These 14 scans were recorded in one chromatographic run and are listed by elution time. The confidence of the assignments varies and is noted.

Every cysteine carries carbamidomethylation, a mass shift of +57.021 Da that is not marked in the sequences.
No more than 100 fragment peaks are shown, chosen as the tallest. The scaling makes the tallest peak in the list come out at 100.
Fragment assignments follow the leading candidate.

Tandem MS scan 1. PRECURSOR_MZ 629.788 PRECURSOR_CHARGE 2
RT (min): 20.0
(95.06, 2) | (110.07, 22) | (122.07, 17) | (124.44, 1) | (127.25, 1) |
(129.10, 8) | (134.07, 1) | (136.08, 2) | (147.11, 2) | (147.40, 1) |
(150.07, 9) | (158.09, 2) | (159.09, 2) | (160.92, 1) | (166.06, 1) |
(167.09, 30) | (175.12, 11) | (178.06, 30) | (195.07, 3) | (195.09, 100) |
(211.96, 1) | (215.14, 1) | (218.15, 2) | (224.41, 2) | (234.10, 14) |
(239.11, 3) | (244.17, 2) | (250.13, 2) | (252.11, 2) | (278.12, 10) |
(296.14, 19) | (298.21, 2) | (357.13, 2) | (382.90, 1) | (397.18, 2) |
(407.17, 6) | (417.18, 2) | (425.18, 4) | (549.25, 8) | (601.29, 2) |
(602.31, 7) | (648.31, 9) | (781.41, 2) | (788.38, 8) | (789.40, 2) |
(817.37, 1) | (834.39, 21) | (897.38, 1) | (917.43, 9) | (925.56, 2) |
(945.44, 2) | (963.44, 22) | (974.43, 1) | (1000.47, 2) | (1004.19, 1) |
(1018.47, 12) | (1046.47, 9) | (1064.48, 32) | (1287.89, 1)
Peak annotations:
175.12: y1
549.25: y4
648.31: y5
834.39: y6
963.44: y7
1064.48: y8
195.09: b2
296.14: b3
425.18: b4
158.09: y1-NH3
817.37: y6-NH3
1046.47: y8-H2O
278.12: b3-H2O
407.17: b4-H2O
167.09: a2
397.18: a4
239.11: int(HT)
417.18: int(TEW)
110.07: imm. H
159.09: imm. W
Call: GHTEWVS[Formyl]CVR
Match probability: 0.90
Cleavages seen: 6 of 9; Order taken from the database: G1-H2, S7-V9

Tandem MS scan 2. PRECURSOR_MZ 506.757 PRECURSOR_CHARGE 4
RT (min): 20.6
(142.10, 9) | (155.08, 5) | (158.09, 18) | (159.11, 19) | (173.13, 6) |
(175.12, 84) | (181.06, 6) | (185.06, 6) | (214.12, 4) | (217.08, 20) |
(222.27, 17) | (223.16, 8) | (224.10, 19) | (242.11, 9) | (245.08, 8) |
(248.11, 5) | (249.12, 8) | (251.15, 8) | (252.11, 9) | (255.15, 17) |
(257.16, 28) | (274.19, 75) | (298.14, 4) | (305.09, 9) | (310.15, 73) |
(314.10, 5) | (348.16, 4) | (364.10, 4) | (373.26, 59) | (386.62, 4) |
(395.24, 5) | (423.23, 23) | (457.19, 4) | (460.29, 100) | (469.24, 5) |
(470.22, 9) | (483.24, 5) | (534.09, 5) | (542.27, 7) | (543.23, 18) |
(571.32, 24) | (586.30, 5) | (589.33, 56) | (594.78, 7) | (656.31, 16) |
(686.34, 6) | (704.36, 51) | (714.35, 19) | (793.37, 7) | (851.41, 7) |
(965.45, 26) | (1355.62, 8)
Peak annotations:
175.12: y1
274.19: y2
373.26: y3
460.29: y4
589.33: y5
704.36: y6
310.15: b3
423.23: b4
586.30: b5
714.35: b6
851.41: b7
965.45: b8
483.24: b8++
158.09: y1-NH3
257.16: y2-NH3
571.32: y5-H2O
686.34: y6-H2O
155.08: b2-H2O
594.78: b11-H2O++
395.24: a4
217.08: int(ES)
223.16: int(HI-CO)
224.10: int(PGS-H2O)
242.11: int(PGS)
245.08: int(DE)
251.15: int(HI)
252.11: int(HN)
470.22: int(PGSID)
542.27: int(HIYQ)
543.23: int(YQHN)
Call: TAHIYQHNPGSIDESVVR via the M+1 peak
Match probability: 0.99
Cleavages seen: 12 of 17; Order taken from the database: T1-H3, P9-I12

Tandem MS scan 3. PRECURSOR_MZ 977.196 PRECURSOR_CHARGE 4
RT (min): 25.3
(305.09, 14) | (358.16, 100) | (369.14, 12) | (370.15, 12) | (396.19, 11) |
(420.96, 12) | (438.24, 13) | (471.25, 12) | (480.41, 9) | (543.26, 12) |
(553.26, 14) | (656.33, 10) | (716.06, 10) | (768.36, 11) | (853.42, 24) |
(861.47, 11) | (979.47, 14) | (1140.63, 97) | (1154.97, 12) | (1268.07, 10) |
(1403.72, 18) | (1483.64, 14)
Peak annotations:
1483.64: y13
1154.97: y21++
358.16: b3
471.25: b4
656.33: b6
Call: IEDLNASAQAAAAQQLASQSAEHDHAGHSHEHEEEGK via the M+2 peak
Match probability: 0.40
Runners-up: something else, 0.60

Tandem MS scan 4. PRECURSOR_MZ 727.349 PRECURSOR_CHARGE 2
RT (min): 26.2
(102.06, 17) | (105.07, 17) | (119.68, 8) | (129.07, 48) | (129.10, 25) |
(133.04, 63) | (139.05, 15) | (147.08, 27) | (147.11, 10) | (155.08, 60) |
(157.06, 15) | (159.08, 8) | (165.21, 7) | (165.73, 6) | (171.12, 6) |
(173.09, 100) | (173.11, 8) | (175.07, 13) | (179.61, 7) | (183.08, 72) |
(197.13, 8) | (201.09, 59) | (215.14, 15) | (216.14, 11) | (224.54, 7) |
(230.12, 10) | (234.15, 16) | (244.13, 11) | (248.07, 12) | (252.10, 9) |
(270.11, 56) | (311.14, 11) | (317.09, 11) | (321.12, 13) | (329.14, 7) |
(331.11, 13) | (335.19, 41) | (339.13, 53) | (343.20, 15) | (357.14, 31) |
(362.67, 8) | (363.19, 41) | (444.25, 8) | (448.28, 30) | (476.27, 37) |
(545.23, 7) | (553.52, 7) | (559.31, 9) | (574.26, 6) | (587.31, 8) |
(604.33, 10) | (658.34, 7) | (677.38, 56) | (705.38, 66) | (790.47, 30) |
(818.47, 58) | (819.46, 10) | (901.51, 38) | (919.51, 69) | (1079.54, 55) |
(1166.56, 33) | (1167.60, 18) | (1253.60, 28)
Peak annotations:
147.11: y1
234.15: y2
363.19: y3
476.27: y4
604.33: y5
705.38: y6
919.51: y8
1079.54: y9
1166.56: y10
1253.60: y11
201.09: b2
129.10: y1-H2O
216.14: y2-H2O
587.31: y5-NH3
901.51: y8-H2O
183.08: b2-H2O
270.11: b3-H2O
357.14: b4-H2O
102.06: a1
173.09: a2
147.08: int(SS-CO)
157.06: int(SS-H2O)
159.08: int(AS)
175.07: int(SS)
197.13: int(TL-H2O)
215.14: int(TL)
230.12: int(TQ)
248.07: int(SC)
343.20: int(LTQ)
444.25: int(TLTQ)
133.04: imm. C(cam)
Call: EASSCTLTQLT[Formyl]SK
Match probability: 0.40
Runners-up: EASSCT[Formyl]LTQLTSK, 0.30; EASSCTLT[Formyl]QLTSK, 0.10; EASSCTLTQLTS[Formyl]K, 0.05

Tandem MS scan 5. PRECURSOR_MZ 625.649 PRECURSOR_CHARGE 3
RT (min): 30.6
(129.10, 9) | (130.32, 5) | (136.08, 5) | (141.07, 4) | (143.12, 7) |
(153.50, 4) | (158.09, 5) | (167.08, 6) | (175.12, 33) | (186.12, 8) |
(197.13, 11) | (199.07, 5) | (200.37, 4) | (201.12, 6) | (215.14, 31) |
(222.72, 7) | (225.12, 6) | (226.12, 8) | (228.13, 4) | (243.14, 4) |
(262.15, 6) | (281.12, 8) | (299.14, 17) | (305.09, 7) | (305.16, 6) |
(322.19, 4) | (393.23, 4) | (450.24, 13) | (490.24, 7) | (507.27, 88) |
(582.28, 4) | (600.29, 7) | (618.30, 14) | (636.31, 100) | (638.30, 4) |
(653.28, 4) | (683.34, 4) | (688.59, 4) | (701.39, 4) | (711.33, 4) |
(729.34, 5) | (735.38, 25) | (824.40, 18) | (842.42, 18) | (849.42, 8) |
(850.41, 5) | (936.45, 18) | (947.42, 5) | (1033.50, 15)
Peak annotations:
175.12: y1
322.19: y2
393.23: y3
450.24: y4
507.27: y5
636.31: y6
735.38: y7
849.42: y8
936.45: y9
1033.50: y10
243.14: b4++
600.29: b5
729.34: b6
842.42: b7
158.09: y1-NH3
305.16: y2-NH3
490.24: y5-NH3
618.30: y6-H2O
225.12: b2-H2O
582.28: b5-H2O
711.33: b6-H2O
824.40: b7-H2O
215.14: a2
228.13: int(IN)
281.12: int(PSN-H2O)
299.14: int(PSN)
Call: EINKS[Formyl]ELPSNVEGGAFR
Match probability: 0.50
Runners-up: [Formyl]-EINKSELPSNVEGGAFR, 0.35; something else, 0.15

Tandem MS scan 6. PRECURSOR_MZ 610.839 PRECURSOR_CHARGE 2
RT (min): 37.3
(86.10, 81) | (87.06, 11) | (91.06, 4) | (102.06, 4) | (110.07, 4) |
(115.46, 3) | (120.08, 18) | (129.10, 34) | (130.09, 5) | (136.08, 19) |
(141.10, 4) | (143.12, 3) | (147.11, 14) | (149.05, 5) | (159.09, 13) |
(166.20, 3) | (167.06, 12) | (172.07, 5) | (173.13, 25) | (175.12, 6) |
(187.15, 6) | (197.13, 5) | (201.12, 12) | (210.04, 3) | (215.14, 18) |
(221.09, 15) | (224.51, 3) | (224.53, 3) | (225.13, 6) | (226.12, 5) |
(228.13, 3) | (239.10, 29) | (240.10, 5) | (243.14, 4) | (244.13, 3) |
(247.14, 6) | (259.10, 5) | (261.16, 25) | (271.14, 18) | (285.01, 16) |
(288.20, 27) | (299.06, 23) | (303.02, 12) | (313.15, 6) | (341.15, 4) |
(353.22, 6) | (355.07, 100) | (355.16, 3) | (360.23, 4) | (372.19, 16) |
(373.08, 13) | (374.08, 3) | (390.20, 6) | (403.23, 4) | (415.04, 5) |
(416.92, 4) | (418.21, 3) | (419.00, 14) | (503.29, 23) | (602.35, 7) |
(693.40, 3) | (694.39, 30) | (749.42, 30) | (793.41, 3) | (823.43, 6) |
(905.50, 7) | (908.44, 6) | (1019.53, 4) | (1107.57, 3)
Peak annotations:
147.11: y1
261.16: y2
390.20: y3
503.29: y4
602.35: y5
749.42: y6
905.50: y8
201.12: b2
372.19: b4
129.10: y1-H2O
130.09: y1-NH3
244.13: y2-NH3
355.16: b4-NH3
173.13: a2
259.10: int(SNG)
271.14: int(NGV)
360.23: int(FVL)
403.23: int(GVFV)
86.10: imm. L/I
87.06: imm. N
102.06: imm. E
120.08: imm. F
Call: LSNGVFVLENK via the M+1 peak
Match probability: 0.70
Runners-up: LSN[Deamidated]GVFVLENK, 0.30

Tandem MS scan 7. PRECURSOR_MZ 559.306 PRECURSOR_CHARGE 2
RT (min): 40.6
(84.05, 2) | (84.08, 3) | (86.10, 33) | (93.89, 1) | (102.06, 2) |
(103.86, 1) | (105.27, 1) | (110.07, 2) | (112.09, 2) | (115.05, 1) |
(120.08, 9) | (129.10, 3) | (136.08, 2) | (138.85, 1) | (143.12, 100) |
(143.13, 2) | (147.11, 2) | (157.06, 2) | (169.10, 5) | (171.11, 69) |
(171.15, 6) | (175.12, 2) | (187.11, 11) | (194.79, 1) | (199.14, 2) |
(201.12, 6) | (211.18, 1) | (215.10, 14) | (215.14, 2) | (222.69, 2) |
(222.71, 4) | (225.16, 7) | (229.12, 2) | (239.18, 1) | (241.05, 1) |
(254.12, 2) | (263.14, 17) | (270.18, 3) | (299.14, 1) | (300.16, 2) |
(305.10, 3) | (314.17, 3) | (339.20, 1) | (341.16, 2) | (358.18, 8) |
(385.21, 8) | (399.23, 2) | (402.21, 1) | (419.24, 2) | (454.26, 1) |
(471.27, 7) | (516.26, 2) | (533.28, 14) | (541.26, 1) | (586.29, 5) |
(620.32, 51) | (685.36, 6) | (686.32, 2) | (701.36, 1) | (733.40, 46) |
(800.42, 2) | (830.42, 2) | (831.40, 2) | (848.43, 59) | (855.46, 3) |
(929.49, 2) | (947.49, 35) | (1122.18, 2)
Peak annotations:
263.14: y2
419.24: y3
533.28: y4
620.32: y5
733.40: y6
848.43: y7
947.49: y8
171.11: b2
270.18: b3
385.21: b4
402.21: y3-NH3
516.26: y4-NH3
830.42: y7-H2O
831.40: y7-NH3
929.49: y8-H2O
143.12: a2
171.15: int(VV-CO)
187.11: int(VD-CO)
199.14: int(VV)
201.12: int(LS)
215.10: int(VD)
229.12: int(DL)
314.17: int(VVD)
358.18: int(SNR)
471.27: int(LSNR)
86.10: imm. L/I
112.09: imm. R-NH3
120.08: imm. F
Call: AVVDLSNRPF
Match probability: 0.99
Cleavages seen: 7 of 9; Termini: one end was not made by the enzyme; Order taken from the database: A1-V2, P9-F10

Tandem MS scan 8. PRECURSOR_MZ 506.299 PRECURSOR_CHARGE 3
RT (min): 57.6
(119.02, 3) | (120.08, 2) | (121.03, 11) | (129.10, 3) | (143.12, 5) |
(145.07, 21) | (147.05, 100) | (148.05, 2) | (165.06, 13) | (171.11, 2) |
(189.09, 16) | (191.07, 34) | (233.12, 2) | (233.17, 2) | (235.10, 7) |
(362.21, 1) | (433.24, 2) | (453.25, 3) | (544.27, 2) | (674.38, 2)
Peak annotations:
362.21: y4
433.24: y5
674.38: y7
171.11: b2
129.10: y1-H2O
544.27: y6-NH3
143.12: a2
Call: GLGLSAASALLQAGASK via the M+2 peak
Match probability: 0.90
Cleavages seen: 4 of 16; Order taken from the database: G1-L2, G3-L10, L11-Q12, G14-K17

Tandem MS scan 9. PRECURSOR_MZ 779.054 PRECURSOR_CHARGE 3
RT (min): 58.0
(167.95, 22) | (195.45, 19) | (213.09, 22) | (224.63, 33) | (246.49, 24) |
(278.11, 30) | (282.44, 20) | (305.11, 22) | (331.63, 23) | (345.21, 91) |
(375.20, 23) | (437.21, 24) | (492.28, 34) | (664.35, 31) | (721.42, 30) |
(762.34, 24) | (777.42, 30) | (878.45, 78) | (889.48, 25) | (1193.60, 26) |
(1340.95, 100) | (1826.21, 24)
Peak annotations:
345.21: y3
492.28: y4
777.42: y7
878.45: y8
1193.60: y11
278.11: b2
Call: YNTAAEYTQVSDITAVDFPTK via the M+1 peak
Match probability: 0.90
Cleavages seen: 6 of 20; Order taken from the database: Y1-N2, T3-V10, S11-I13, A15-D17, P19-K21

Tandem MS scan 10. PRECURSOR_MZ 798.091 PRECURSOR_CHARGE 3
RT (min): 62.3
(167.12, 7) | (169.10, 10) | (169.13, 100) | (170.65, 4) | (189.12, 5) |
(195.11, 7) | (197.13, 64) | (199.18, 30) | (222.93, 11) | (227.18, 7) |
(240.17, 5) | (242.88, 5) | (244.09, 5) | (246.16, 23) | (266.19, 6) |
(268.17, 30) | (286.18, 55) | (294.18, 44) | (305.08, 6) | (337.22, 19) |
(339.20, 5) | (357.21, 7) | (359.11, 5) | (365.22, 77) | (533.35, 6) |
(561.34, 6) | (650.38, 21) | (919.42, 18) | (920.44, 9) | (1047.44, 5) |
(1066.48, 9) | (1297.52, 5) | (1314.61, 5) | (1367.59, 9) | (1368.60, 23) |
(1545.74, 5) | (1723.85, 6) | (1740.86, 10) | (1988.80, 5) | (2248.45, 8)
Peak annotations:
189.12: y2
286.18: y3
357.21: y4
650.38: y7
244.09: b2
359.11: b3
1740.86: b18
268.17: y3-H2O
339.20: y4-H2O
1047.44: b10-NH3
1314.61: b13-NH3
1723.85: b18-NH3
Call: QDDLNVNHAGPGLAAAPVPPVAPVA via the M+2 peak
Match probability: 0.85
Runners-up: something else, 0.15
Cleavages seen: 6 of 24; Order taken from the database: Q1-D2, L4-V18, P19-V21, V24-A25

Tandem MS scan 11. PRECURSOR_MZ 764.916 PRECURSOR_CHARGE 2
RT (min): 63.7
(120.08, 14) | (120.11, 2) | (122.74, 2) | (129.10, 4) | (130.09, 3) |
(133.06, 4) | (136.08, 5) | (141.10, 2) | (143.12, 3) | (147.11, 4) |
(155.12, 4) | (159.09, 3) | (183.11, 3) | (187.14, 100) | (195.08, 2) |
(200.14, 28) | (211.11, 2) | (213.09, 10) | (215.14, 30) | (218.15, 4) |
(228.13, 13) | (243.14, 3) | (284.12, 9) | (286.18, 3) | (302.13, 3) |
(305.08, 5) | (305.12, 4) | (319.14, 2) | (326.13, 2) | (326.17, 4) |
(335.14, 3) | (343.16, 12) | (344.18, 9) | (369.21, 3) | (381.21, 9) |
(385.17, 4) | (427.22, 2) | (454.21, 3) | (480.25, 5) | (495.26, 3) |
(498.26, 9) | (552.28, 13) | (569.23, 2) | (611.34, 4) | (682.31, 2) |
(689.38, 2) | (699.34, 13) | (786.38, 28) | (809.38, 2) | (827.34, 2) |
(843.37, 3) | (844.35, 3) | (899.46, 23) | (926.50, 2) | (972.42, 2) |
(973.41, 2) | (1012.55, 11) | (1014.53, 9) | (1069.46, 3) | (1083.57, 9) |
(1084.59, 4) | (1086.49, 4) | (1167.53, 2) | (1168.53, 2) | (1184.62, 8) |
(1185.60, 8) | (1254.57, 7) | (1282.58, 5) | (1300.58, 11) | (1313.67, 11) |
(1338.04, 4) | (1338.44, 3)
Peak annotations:
147.11: y1
218.15: y2
381.21: y3
495.26: y4
552.28: y5
699.34: y6
786.38: y7
899.46: y8
1012.55: y9
1083.57: y10
1184.62: y11
1313.67: y12
215.14: b2
344.18: b3
129.10: y1-H2O
130.09: y1-NH3
200.14: y2-H2O
682.31: y6-NH3
385.17: y7-NH3++
326.17: b3-H2O
427.22: b4-H2O
498.26: b5-H2O
611.34: b6-H2O
187.14: a2
243.14: int(IE)
284.12: int(ETA-H2O)
286.18: int(TAL)
302.13: int(ETA)
319.14: int(FGN)
335.14: int(GNY)
120.08: imm. F
136.08: imm. Y
Call: TIETALLSFGNYAK via the M+1 peak
Match probability: 0.99
Cleavages seen: 12 of 13; Order taken from the database: T1-I2

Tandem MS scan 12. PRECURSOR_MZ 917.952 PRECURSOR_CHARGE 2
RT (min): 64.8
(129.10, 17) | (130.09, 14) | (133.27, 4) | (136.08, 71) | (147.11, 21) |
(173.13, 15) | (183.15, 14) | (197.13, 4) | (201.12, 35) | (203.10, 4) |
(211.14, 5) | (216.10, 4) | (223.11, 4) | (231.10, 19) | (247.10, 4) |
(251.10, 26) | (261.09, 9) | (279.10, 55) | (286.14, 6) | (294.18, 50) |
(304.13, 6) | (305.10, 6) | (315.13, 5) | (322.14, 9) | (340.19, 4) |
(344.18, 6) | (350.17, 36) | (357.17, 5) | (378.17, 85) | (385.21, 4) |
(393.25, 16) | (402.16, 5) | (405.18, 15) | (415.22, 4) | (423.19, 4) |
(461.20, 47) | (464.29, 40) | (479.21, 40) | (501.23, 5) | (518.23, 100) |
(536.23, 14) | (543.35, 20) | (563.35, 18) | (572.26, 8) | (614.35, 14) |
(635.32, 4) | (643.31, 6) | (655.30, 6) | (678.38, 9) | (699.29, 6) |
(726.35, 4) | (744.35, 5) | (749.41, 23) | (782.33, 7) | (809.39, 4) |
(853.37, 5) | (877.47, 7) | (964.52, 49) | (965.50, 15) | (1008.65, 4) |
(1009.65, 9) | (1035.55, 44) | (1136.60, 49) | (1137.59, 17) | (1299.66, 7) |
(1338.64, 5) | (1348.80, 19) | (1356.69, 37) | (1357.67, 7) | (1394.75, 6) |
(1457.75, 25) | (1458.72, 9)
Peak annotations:
147.11: y1
294.18: y2
393.25: y3
464.29: y4
563.35: y5
678.38: y6
749.41: y7
877.47: y8
964.52: y9
1035.55: y10
1136.60: y11
1299.66: y12
1356.69: y13
1457.75: y14
279.10: b2
378.17: b3
479.21: b4
536.23: b5
699.29: b6
129.10: y1-H2O
130.09: y1-NH3
261.09: b2-H2O
461.20: b4-H2O
518.23: b5-H2O
782.33: b7-H2O
853.37: b8-H2O
251.10: a2
350.17: a3
173.13: int(VT-CO)
201.12: int(VT)
216.10: int(SQ)
286.14: int(ADV)
304.13: int(TGY-H2O)
315.13: int(QAD)
322.14: int(TGY)
357.17: int(ADVA)
385.21: int(DVAV)
402.16: int(SQAD)
423.19: int(TGYT)
136.08: imm. Y
Call: [Formyl]-SYVTGYTASQADVAVFK
Match probability: 0.80
Runners-up: S[Formyl]YVTGYTASQADVAVFK, 0.10

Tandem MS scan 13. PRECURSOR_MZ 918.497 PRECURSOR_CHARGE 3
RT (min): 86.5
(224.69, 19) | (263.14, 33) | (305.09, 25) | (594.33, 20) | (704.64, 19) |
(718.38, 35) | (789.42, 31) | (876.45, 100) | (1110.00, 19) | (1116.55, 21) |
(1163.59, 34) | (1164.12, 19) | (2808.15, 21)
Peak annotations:
718.38: y7
789.42: y8
876.45: y9
1163.59: y12
Call: SSSLAALLFNLNTSAVSSISATINGSAR via the M+1 peak
Match probability: 0.55
Runners-up: something else, 0.45

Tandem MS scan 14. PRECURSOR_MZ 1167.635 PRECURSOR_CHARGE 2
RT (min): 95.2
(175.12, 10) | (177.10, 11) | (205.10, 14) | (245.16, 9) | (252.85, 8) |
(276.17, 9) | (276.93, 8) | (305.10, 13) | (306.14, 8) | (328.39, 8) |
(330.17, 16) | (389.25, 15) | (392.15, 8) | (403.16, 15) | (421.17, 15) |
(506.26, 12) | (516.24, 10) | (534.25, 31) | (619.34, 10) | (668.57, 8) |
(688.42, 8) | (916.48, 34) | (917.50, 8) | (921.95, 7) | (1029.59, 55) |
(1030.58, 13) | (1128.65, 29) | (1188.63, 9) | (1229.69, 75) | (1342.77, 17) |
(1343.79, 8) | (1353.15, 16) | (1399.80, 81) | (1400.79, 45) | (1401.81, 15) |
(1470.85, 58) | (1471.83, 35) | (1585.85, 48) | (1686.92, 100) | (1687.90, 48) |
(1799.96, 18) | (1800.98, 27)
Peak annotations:
175.12: y1
276.17: y2
389.25: y3
688.42: y5
916.48: y7
1029.59: y8
1128.65: y9
1229.69: y10
1342.77: y11
1399.80: y12
1470.85: y13
1585.85: y14
1686.92: y15
205.10: b2
306.14: b3
421.17: b4
534.25: b5
403.16: b4-H2O
516.24: b5-H2O
177.10: a2
506.26: a5
330.17: int(TDL)
Call: GFTDLLTDAGLTVLNNWLLTR via the M+1 peak
Match probability: 0.99
Cleavages seen: 17 of 20; Order taken from the database: G1-F2, W17-L18

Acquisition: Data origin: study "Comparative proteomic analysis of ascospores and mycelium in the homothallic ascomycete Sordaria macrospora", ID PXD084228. Species of origin: Sordaria macrospora. The study compares the proteomes of wild-type Sordaria macrospora sexual spores (ascospores) and vegetative mycelium to understand spore stress resistance. Three biological replicates per stage were analysed by label-free quantitative LC-MS after gel fractionation of each sample. Cleavage enzyme: trypsin. Mass spectrometer: Q Exactive HF. Fragmentation method: HCD.